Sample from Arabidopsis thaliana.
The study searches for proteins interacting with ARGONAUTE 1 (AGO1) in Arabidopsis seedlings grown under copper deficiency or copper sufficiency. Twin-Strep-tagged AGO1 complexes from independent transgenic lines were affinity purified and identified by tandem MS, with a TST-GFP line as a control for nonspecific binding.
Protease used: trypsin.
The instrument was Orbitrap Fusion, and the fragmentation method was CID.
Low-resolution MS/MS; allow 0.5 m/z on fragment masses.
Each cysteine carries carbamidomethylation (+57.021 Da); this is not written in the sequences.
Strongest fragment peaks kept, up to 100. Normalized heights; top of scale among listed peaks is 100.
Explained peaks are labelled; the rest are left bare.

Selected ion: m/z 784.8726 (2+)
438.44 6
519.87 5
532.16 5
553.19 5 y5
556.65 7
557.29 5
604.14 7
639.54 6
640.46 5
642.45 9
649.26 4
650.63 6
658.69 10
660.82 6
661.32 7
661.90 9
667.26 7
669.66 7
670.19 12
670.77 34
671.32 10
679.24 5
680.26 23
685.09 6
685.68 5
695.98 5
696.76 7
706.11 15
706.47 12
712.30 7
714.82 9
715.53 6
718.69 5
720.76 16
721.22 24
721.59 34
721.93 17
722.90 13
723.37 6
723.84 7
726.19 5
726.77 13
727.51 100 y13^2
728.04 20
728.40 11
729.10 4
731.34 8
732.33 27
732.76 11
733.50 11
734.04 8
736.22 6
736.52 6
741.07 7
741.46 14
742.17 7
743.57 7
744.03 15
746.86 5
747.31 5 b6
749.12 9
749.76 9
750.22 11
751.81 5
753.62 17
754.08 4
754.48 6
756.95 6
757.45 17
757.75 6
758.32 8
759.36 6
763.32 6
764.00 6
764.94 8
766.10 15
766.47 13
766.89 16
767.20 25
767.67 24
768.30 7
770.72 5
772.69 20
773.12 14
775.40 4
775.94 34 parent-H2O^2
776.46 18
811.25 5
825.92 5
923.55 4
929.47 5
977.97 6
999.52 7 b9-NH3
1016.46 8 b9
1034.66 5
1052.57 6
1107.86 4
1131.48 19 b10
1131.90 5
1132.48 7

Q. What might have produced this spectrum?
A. DAKFERPGDDFSGK
Posterior probability: 99%

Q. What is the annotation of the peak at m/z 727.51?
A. The annotation at m/z 727.51 is y13^2, which stands for the last 13 residues (AKFERPGDDFSGK), charge 2+.

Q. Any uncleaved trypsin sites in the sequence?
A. Yes, 1: after K3.